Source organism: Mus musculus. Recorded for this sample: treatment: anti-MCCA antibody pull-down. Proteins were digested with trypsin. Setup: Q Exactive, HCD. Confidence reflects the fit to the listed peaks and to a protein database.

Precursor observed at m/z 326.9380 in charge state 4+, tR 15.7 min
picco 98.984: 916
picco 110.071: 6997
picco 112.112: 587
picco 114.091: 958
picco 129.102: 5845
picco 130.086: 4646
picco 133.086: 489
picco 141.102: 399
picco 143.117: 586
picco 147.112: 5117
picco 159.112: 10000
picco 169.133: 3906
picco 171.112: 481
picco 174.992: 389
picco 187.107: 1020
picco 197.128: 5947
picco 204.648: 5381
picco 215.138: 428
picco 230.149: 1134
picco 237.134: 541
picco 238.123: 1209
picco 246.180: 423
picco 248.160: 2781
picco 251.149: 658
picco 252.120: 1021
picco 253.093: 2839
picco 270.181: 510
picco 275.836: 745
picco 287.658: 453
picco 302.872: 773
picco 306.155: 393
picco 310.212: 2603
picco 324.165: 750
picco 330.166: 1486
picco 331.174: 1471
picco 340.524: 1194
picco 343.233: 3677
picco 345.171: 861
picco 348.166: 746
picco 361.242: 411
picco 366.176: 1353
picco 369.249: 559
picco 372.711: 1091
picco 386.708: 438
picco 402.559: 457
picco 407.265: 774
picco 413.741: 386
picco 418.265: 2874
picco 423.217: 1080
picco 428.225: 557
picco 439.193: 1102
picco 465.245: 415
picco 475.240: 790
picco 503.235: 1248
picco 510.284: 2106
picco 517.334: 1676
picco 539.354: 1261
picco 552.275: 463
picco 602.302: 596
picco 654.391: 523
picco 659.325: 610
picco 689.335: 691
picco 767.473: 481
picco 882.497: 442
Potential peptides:
1. VSVHDLHVGITK: very strong
Chemical formula: C58H97N17O17
Error: -1.5 ppm
Matched intensity: 67%
Backbone bonds with an ion: 11 of 11
Taxon: Mus musculus
Measured neutral mass: 1303.723 Da
Peak labels: y1 +K at 147.112, y2 +T at 248.160, y3 +I at 361.242, y4 +G at 418.265, y5 +V at 517.334, y6 +H at 654.391, y7 +L at 767.473, y8 +D at 882.497, y9 2+ +H at 510.284, y9 3+ at 340.524, y11 3+ +SV at 402.559, b2 +VS at 187.107, y1-H2O at 129.102, y1-NH3 at 130.086, y2-H2O at 230.149, y3-H2O at 343.233, a2 at 159.112, int. GI-CO at 143.117, int. GI at 171.112, int. IT-H2O at 197.128, int. IT at 215.138, int. VH at 237.134, int. LH at 251.149, int. HD at 253.093, int. VGI at 270.181, int. SVH-H2O at 306.155, int. SVH at 324.165, int. HDL at 366.176, int. SVHD at 439.193, int. VHDL at 465.245, int. HDLH at 503.235, immonium H at 110.071